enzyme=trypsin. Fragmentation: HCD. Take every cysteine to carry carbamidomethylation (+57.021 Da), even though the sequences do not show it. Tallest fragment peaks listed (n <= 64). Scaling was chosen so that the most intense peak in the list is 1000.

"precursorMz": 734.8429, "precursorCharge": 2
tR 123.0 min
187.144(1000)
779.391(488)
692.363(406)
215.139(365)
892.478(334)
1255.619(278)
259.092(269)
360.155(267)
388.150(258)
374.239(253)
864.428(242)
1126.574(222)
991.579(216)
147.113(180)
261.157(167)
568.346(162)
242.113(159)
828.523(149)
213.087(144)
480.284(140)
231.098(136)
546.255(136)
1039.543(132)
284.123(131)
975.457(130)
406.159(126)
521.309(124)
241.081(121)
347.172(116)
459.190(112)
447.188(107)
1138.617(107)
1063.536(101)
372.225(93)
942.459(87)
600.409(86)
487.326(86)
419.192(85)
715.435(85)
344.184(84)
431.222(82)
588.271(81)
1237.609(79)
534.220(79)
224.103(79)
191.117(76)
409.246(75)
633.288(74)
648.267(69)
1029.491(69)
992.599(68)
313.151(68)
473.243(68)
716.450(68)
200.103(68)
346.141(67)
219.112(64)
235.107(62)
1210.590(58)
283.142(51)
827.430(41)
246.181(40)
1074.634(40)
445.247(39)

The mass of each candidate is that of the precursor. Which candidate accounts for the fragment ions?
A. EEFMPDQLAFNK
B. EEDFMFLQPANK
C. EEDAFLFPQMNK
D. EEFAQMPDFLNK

The answer is D. The counts of b and y ions that match are 6 for A, 4 for B, 4 for C and 9 for D.

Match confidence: high
Peak identities: 147.113 = y1; 231.098 = a2; 241.081 = b2-H2O; 259.092 = b2; 261.157 = y2; 347.172 = internal FAQ; 360.155 = internal PDF; 374.239 = y3; 388.150 = b3-H2O; 406.159 = b3; 459.190 = b4-H2O; 473.243 = internal PDFL; 521.309 = y4; 864.428 = y7; 975.457 = y8-NH3; 1063.536 = y9; 1210.590 = y10
Probably co-isolated: TIESFLSPDAYVK/2 at m/z 735.38, with 215.139 = b2; 246.181 = y2; 344.184 = b3; 409.246 = y3; 480.284 = y4; 692.363 = y6; 779.391 = y7; 892.478 = y8; 1039.543 = y9; 1126.574 = y10; 1255.619 = y11